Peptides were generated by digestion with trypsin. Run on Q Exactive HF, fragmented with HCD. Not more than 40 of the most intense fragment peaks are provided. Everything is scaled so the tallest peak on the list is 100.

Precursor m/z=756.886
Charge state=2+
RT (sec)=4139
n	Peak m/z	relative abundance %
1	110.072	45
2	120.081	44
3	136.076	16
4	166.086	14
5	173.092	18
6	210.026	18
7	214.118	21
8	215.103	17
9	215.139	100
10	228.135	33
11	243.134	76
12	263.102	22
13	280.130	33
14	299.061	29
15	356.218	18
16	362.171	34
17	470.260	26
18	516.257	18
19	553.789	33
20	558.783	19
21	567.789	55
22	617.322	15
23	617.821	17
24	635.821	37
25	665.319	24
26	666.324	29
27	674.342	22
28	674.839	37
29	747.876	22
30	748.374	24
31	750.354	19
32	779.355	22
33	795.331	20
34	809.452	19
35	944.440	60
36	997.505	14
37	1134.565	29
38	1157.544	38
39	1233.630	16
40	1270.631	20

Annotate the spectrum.
immonium H at 110.072; immonium F at 120.081; y1 at 166.086; internal NV at 214.118; a2 at 215.139; internal IN at 228.135; b2 at 243.134; y2-NH3 at 263.102; y2 at 280.130; b3 at 356.218; y3-NH3 at 362.171; b4 at 470.260; y4 at 516.257; b10-H2O(2+) at 558.783; b10(2+) at 567.789; b11(2+) at 617.322; b11(2+) M+1 at 617.821; y11(2+) at 635.821; b12(2+) at 674.342; p-H2O(2+) at 747.876; p-NH3(2+) at 748.374; y6 at 750.354; y8 at 944.440; b9 at 997.505; b10 at 1134.565; y10 at 1157.544; b11 at 1233.630; y11 at 1270.631

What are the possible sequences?
EIINVGHSFHVNF 98%

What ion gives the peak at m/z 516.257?
Assignment for m/z 516.257: y4, i.e. the last 4 residues (HVNF), charge 1+.

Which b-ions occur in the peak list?
b2, b3, b4, b9, b10, b11 and b12.

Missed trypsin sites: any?
No, none.